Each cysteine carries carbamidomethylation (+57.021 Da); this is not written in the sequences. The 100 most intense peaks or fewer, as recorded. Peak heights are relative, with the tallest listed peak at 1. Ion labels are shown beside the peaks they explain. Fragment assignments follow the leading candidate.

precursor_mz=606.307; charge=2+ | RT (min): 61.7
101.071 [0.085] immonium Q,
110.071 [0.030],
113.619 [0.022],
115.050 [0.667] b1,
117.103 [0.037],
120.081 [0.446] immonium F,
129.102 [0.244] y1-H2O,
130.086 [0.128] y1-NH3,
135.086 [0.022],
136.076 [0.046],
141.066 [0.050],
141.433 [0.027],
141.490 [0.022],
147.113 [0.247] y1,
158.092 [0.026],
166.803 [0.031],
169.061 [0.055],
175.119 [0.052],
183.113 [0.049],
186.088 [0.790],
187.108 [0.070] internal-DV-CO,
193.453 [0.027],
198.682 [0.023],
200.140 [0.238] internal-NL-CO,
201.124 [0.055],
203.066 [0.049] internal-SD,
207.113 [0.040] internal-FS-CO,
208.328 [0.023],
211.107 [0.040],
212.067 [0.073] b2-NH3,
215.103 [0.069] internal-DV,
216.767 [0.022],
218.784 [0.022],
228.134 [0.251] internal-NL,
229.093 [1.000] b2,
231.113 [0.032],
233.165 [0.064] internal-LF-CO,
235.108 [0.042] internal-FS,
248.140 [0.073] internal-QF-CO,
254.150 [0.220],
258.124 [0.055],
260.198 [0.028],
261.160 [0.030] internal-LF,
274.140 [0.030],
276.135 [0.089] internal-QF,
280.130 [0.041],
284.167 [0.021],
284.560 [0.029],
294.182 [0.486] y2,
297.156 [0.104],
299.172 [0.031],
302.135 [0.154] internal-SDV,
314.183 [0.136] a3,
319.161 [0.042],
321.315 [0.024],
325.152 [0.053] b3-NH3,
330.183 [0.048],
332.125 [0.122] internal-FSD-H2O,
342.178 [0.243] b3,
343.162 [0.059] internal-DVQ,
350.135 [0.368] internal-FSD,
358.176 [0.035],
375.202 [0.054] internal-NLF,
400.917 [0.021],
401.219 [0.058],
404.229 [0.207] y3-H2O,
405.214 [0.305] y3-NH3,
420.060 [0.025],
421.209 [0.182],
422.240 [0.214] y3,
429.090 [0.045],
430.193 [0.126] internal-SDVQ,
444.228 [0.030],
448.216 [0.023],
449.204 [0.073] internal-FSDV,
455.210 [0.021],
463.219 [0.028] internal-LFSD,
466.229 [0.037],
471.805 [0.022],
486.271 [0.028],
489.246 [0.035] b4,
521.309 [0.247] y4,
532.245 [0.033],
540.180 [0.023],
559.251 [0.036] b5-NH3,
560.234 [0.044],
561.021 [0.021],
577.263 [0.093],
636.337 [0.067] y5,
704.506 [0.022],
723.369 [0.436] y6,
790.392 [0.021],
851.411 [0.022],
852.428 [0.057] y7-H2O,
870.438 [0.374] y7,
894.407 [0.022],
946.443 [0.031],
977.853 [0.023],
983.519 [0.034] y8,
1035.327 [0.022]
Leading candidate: [+43.0058]-ANLFSDVQFK
Certainty: secure, 99%
Mods: carbamylation on the N-terminus

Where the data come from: The biological material was derived from Homo sapiens. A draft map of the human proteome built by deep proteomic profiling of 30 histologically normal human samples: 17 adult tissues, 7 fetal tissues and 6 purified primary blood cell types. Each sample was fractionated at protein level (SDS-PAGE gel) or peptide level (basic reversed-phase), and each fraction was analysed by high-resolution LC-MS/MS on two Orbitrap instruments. The sample: clinical group: histologically normal; time: adult; material: CD4+ T cells; extract: basic reversed-phase peptide fractionation; method: basic reversed-phase fractionation, LTQ Orbitrap Velos; fraction: 22. Peptide fragmentation: HCD.